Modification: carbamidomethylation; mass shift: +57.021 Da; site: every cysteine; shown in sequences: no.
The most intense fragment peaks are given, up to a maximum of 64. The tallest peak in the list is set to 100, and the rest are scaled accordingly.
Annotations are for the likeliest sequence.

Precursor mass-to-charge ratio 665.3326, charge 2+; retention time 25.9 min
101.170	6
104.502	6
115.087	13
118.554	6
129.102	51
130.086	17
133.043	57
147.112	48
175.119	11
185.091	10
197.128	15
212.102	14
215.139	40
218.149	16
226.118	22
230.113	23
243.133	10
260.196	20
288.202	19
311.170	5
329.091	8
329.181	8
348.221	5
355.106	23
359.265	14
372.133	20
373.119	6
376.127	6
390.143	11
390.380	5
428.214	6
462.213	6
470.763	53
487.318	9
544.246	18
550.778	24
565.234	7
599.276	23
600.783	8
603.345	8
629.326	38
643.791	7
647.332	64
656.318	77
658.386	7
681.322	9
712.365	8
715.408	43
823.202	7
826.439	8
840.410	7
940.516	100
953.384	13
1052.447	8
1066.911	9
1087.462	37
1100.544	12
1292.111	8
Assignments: 147.11 y1 +K; 260.20 y2 +L; 359.27 y3 +V; 487.32 y5 +GA; 658.39 y7 +GN; 715.41 y8 +G; 940.52 y10 +PQ; 470.76 y10++; 1100.54 y11 +C; 550.78 y11++; 230.11 b2 +QT; 390.14 b3 +C; 129.10 y1-H2O; 130.09 y1-NH3; 826.44 y9-NH3; 212.10 b2-H2O; 372.13 b3-H2O; 373.12 b3-NH3; 953.38 b10-H2O; 1052.45 b11-H2O; 226.12 internal PQ; 133.04 imm(C(cam))
Best hit: QTCPQGGNGAVLK [99%]
Formula: C54H92N18O19S | Share of listed intensity explained: 51% | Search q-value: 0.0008 | Protein match: Peroxidase (AXG93_2956s1350, A0A176WD29) | Residues: 238-250 | Species: Marchantia polymorpha | Neutral mass: 1328.651 Da | Order taken from the database: Q1-T2, P4-Q5, G7-N8, G9-A10

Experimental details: The sample derives from Marchantia polymorpha. The sample: run type: fraction series; material: thallus with rhizoids; pooled conditions: Tak-1, Tak-2, Mpfer-1, Mpmri-1; extract: strong cation exchange fractionation; fraction: SCX fraction 5. Digested with trypsin. The mass spectrometer used was Q Exactive Plus, with HCD as the fragmentation method.